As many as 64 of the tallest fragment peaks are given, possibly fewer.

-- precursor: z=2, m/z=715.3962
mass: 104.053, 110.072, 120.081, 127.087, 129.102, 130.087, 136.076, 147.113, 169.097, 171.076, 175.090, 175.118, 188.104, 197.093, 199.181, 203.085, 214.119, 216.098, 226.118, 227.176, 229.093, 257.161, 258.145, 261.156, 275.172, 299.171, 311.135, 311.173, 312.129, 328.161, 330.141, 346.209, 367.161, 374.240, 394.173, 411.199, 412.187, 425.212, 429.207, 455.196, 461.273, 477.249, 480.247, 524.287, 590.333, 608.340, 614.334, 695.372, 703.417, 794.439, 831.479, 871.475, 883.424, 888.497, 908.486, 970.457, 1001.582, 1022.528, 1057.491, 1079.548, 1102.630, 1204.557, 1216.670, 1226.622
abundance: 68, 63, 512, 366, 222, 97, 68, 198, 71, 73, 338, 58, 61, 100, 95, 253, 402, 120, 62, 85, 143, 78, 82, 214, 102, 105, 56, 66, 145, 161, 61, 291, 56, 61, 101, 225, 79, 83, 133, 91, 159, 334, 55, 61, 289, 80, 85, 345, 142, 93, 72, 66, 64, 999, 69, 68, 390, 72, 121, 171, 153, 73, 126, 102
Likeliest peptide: VNNTIGQILMAQK
Match confidence: 99%
Elemental formula: C61H108N18O19S
Calculated monoisotopic mass: 1428.7759 Da
Precursor mass error: +1.4 ppm
From protein: Tryptophan synthase beta chain (trpB, A0ABY0U2C0)
Location: 90-102
Marked peaks: 147.113 is y1 +K | 275.172 is y2 +Q | 346.209 is y3 +A | 477.249 is y4 +M | 590.333 is y5 +L | 703.417 is y6 +I | 831.479 is y7 +Q | 888.497 is y8 +G | 1001.582 is y9 +I | 1102.630 is y10 +T | 1216.670 is y11 +N | 214.119 is b2 +VN | 328.161 is b3 +N | 429.207 is b4 +T | 129.102 is y1-H2O | 130.087 is y1-NH3 | 257.161 is y2-H2O | 258.145 is y2-NH3 | 871.475 is y8-NH3 | 197.093 is b2-NH3 | 311.135 is b3-NH3 | 411.199 is b4-H2O | 412.187 is b4-NH3 | 524.287 is b5-H2O | 188.104 is int(NT-CO) | 199.181 is int(IL-CO) | 216.098 is int(NT) | 227.176 is int(IL) | 229.093 is int(NN) | 299.171 is int(IGQ) | 312.129 is int(NNT-H2O) | 330.141 is int(NNT) | 104.053 is Imm-M
Probably co-isolated: AMFGNNVSFSINK, charge 2, m/z 714.85; its peaks: 203.085 is b2 | 261.156 is y2 | 374.240 is y3 | 461.273 is y4 | 608.340 is y5 | 695.372 is y6 | 794.439 is y7 | 908.486 is y8 | 1022.528 is y9 | 1079.548 is y10 | 1226.622 is y11

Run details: The sample comes from Maribacter sp. MAR_2009_72. Sample conditions: strain: MAR_2009_72 (DSM 29384); material: cells; medium: HaHa_100V with 0.3 g/L casamino acids; treatment: galactose; dose: 2 g/L; time: harvest at OD600 0.25. Proteins were proteolysed with trypsin. For these measurements the instrument was Q Exactive HF and fragmentation was done by HCD.